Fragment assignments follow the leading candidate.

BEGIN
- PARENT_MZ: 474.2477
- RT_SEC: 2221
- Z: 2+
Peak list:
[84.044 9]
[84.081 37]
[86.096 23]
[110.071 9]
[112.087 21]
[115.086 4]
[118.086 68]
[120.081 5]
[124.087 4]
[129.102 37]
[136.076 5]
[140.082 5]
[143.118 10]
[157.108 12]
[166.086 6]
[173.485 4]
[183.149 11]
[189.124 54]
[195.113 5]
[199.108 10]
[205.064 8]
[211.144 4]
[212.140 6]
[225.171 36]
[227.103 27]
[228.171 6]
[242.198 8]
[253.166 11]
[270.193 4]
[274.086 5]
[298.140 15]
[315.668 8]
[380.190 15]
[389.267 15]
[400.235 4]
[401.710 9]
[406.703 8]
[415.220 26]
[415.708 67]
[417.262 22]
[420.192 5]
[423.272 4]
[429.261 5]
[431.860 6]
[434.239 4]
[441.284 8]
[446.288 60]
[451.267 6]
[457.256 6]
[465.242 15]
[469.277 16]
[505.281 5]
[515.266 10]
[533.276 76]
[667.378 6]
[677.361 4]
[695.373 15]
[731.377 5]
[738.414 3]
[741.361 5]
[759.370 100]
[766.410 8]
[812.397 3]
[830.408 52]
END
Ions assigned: 759.370 [b7]; 533.276 [b5]; 118.086 [y1]; 415.708 [b8^2]; 189.124 [y2]; 830.408 [b8]; 84.081 [imm. K-17]; 227.103 [int. PE]; 415.220 [y4]; 86.096 [imm. L/I]; 469.277 [b5-64]; 465.242 [precursor-18^2]; 695.373 [b7-64]; 380.190 [b7^2]; 298.140 [int. PEA]; 183.149 [int. LP-28]; 199.108 [int. PE-28]; 515.266 [b5-18]; 84.044 [imm. E-18]; 406.703 [b8-18^2]; 766.410 [b8-64]; 205.064 [int. M(ox)G]; 315.668 [b6^2]; 212.140 [b2-64]; 505.281 [a5]; 731.377 [a7]; 741.361 [b7-18]; 420.192 [b4]; 211.144 [int. LP]; 812.397 [b8-18]
Match: KM(ox)GSLPEAV
ID confidence: very high, 99%
Other possibilities: none close
Chemical formula: C40H70N10O14S
Precursor mass error: +1.6 ppm
Bonds covered: 5 of 8
Protein: Forkhead box protein N2 (FOXN2, P32314)
Protein positions: 29-37
Species: Homo sapiens
Residues the ladder does not order: K1-S4

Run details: The sample was obtained from Homo sapiens. No protease digestion was performed before the peptides were measured. For these measurements the instrument was Orbitrap Fusion and fragmentation was done by HCD.